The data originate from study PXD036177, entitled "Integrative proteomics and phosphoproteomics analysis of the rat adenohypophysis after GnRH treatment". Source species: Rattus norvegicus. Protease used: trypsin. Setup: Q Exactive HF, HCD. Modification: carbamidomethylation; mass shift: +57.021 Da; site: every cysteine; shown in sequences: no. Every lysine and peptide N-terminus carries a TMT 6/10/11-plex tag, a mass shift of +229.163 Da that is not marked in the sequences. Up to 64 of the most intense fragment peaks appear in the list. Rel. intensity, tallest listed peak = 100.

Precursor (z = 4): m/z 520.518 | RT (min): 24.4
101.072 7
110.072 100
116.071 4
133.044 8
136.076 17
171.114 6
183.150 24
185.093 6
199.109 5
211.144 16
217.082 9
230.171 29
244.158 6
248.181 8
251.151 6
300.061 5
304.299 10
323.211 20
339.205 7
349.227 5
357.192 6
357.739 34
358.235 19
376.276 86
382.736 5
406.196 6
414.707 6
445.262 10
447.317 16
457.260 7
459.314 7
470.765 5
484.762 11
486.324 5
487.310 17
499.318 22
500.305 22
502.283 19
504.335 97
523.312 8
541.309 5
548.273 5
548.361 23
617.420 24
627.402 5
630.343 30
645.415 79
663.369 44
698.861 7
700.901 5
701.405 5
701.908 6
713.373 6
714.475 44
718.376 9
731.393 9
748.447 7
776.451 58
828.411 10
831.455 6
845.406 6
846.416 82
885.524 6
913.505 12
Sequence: YSTHLHLAEDCM[Oxidation]K (confidence 99%)
Modifications: oxidation on M12
Monoisotopic mass: 2078.0331 Da
Bond coverage: 7 of 12
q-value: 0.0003
From protein: Syntaxin-binding protein 1 (Stxbp1, P61765)
Position in protein: 344-356
Protein's organism: Rattus norvegicus
Stretches of unproven order: Y1-H4, A8-D10
Identified fragments:
101.072 7 unassigned
110.072 100 imm. H
116.071 4 unassigned
133.044 8 imm. C(cam)
136.076 17 imm. Y
171.114 6 unassigned
183.150 24 unassigned
185.093 6 unassigned
199.109 5 unassigned
211.144 16 unassigned
217.082 9 unassigned
230.171 29 tag ion
244.158 6 unassigned
248.181 8 unassigned
251.151 6 unassigned
300.061 5 unassigned
304.299 10 unassigned
323.211 20 unassigned
339.205 7 unassigned
349.227 5 unassigned
357.192 6 unassigned
357.739 34 unassigned
358.235 19 unassigned
376.276 86 y1
382.736 5 unassigned
406.196 6 unassigned
414.707 6 unassigned
445.262 10 unassigned
447.317 16 unassigned
457.260 7 unassigned
459.314 7 y2-CH4SO
470.765 5 unassigned
484.762 11 b6^2
486.324 5 unassigned
487.310 17 unassigned
499.318 22 unassigned
500.305 22 unassigned
502.283 19 unassigned
504.335 97 unassigned
523.312 8 y2
541.309 5 b7^2
548.273 5 unassigned
548.361 23 unassigned
617.420 24 unassigned
627.402 5 unassigned
630.343 30 unassigned
645.415 79 unassigned
663.369 44 unassigned
698.861 7 b10^2
700.901 5 unassigned
701.405 5 unassigned
701.908 6 unassigned
713.373 6 unassigned
714.475 44 unassigned
718.376 9 b4
731.393 9 unassigned
748.447 7 unassigned
776.451 58 unassigned
828.411 10 unassigned
831.455 6 b5
845.406 6 unassigned
846.416 82 unassigned
885.524 6 unassigned
913.505 12 unassigned
Likely co-fragmented peptide: QSGQTDPLQK, charge 3, m/z 520.63; its peaks: 445.262: b2, 502.283: b3, 504.335: y2, 617.420: y3, 630.343: b4, 714.475: y4, 731.393: b5, 846.416: b6